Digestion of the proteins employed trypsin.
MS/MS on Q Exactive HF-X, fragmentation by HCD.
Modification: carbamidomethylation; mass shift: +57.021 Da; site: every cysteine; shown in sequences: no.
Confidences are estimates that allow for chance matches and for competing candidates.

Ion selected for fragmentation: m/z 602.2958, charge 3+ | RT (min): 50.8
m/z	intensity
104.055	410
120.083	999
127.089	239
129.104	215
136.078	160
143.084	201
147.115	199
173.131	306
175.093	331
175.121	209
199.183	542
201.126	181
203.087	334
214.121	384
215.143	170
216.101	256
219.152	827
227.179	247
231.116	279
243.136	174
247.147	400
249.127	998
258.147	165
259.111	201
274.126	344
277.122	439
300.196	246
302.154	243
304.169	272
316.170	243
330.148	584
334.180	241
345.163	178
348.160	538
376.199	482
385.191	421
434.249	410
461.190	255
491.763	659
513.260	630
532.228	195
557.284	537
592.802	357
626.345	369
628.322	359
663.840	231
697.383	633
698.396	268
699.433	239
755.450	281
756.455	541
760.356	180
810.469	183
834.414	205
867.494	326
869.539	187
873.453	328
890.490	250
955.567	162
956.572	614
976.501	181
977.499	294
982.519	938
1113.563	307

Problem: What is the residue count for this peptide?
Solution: A total of 18 residues.

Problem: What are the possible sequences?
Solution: EFAMAAAMN(+0.98)GIALHGGSR - 0.99

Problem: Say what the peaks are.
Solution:
- M immonium, 104.055
- F immonium, 120.083
- internal AA, 143.084
- internal AM-CO, 175.093
- y1, 175.121
- internal AM, 203.087
- internal AAA, 214.121
- a2, 249.127
- b2-H2O, 259.111
- internal AMA, 274.126
- b2, 277.122
- b3-H2O, 330.148
- internal AMAA, 345.163
- b3, 348.160
- y4, 376.199
- y9(2+), 434.249
- b4-H2O, 461.190
- y10(2+), 491.763
- y5, 513.260
- b5-H2O, 532.228
- y11(2+), 557.284
- y12(2+), 592.802
- y6, 626.345
- y13(2+), 628.322
- y14(2+), 663.840
- y7, 697.383
- y8, 810.469
- y9, 867.494
- y10, 982.519
- y11, 1113.563

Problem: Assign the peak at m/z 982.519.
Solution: m/z 982.519 is y10: the last 10 residues (NGIALHGGSR), charge 1+.

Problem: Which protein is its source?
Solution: Transketolase (tkt, A0AAW9JZU0, Carnobacterium maltaromaticum), residues 410 to 427.